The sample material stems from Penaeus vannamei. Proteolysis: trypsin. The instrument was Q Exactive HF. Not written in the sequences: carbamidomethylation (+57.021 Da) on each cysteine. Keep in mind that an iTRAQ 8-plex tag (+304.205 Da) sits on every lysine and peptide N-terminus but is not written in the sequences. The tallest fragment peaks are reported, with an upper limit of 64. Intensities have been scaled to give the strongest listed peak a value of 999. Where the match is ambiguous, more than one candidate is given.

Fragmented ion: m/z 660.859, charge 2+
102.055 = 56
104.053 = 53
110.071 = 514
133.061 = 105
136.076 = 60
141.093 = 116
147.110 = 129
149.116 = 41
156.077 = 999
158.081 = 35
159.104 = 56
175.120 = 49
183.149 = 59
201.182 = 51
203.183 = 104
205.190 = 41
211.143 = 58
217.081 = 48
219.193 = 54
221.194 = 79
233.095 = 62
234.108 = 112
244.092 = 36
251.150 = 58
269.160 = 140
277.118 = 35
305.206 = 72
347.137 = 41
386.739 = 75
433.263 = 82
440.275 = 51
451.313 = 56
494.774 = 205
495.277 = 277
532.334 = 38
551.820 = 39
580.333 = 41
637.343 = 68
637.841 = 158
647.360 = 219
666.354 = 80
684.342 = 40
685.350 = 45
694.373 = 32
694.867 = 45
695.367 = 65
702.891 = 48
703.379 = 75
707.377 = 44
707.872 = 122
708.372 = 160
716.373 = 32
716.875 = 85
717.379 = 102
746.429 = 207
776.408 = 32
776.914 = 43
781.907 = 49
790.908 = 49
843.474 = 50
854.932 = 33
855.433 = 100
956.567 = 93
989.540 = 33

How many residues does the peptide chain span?
It contains 9 residues.

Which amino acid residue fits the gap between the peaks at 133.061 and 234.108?
The spacing of 101.047 matches threonine (T), whose residue mass is 101.048.

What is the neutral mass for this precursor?
Take the m/z, subtract 1.00728, multiply what remains by 2, and you get 1319.703 Da.

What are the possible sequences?
* QVDVPIMTN (prob. 0.99)

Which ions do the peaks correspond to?
b_3 = 647.360, b_4 = 746.429, y_2 = 234.108, y_1 = 133.061, b_6 = 956.567, b_1 = 433.263, M immonium = 104.053, b_5 = 843.474, y_2-NH3 = 217.081, y_3-H2O = 347.137, b_2 = 532.334

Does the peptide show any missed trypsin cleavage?
The peptide contains none.